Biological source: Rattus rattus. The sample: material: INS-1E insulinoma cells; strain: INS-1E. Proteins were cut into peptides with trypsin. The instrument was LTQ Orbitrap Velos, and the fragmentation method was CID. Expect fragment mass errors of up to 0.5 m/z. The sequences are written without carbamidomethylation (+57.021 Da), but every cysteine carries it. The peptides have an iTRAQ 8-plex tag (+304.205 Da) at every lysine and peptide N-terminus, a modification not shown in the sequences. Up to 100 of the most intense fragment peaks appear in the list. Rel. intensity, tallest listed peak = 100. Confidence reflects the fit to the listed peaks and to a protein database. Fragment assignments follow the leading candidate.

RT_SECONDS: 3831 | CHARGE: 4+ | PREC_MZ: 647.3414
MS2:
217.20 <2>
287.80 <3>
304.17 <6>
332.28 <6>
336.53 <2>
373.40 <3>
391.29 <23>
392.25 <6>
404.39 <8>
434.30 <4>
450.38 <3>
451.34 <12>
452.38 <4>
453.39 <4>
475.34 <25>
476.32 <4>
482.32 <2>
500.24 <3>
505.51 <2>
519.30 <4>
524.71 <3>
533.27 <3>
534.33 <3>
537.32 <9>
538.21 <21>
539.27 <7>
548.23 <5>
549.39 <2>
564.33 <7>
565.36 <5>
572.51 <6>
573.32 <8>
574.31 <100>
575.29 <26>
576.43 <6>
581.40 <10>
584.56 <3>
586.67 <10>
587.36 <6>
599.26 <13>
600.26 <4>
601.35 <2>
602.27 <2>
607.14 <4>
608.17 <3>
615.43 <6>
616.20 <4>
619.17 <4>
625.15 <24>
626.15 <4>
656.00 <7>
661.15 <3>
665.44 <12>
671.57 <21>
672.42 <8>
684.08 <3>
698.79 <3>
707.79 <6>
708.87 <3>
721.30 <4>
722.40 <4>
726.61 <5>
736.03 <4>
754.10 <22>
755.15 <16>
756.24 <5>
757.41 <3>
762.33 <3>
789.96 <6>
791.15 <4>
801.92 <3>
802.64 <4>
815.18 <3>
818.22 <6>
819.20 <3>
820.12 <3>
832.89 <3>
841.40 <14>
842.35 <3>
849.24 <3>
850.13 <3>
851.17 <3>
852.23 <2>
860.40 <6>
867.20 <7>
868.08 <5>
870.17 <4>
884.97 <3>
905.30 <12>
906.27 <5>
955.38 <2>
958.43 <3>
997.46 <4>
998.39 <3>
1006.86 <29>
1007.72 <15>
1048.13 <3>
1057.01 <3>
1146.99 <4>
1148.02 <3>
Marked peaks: [(304.17, "y(2)"), (391.29, "y(3)"), (392.25, "y(3) M+1"), (404.39, "b(1)"), (475.34, "b(2)"), (476.32, "b(2) M+1"), (537.32, "b(8)++"), (538.21, "y(4)"), (539.27, "y(4) M+1"), (574.31, "b(3)"), (575.29, "b(3) M+1"), (625.15, "y(5)"), (626.15, "y(5) M+1"), (671.57, "b(4)"), (672.42, "b(4) M+1"), (754.10, "y(6)"), (841.40, "y(15)++"), (905.30, "b(6)"), (906.27, "b(6) M+1"), (1006.86, "y(18)++")]
ID: VAVPFSPAVGVDFELESFSER - very high
Mods: only the fixed ones
Formula: C112[13C]7H180N27[15N]O36
Monoisotopic mass: 2585.3320 Da
Mass error: +1.7 ppm
Share of listed intensity explained: 50%
Bond coverage: 11 of 20
Source protein: Carboxypeptidase E (Cpe, P15087)
Neutral mass: 2585.336 Da
Order taken from the database: F5-S6, P7-A8, V9-L15, E20-R21